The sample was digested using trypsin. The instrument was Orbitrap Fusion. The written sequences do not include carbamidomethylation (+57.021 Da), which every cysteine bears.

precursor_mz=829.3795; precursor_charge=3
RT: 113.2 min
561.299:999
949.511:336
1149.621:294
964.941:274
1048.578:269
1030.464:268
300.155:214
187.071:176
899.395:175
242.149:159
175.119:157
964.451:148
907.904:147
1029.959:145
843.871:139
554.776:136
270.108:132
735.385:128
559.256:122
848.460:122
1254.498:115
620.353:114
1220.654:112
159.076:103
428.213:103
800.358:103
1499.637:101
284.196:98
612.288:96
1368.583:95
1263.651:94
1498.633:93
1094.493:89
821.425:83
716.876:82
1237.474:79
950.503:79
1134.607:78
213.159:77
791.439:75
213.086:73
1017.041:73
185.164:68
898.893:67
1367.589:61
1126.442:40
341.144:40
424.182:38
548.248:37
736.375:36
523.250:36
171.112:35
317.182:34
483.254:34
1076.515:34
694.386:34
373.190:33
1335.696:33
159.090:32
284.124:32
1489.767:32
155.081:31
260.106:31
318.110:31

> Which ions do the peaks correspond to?
y1 at 175.119, y5 at 561.299, y9++ at 554.776, y10++ at 612.288, y14++ at 800.358, y15++ at 843.871, y16++ at 907.904, y17++ at 964.451, y18++ at 1029.959, b2 at 187.071, b3 at 300.155, b4 at 428.213, b5 at 559.256, y16-H2O++ at 898.893, y16-NH3++ at 899.395, a2 at 159.076, internal-DP at 213.086, internal-LQ at 242.149, internal-QM at 260.106, internal-LQM at 373.190, internal-DERF at 548.248, y18++ 13C at 1030.464

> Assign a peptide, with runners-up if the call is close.
1. DALQMIQSGFGDDERFDPSTTR 0.99

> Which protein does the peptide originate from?
Transcriptional regulator, LysR family (SPOA0338, Q5LKP3, Ruegeria pomeroyi), residues 75 to 96.

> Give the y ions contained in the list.
y1, y5, y9, y10, y14, y15, y16, y17 and y18.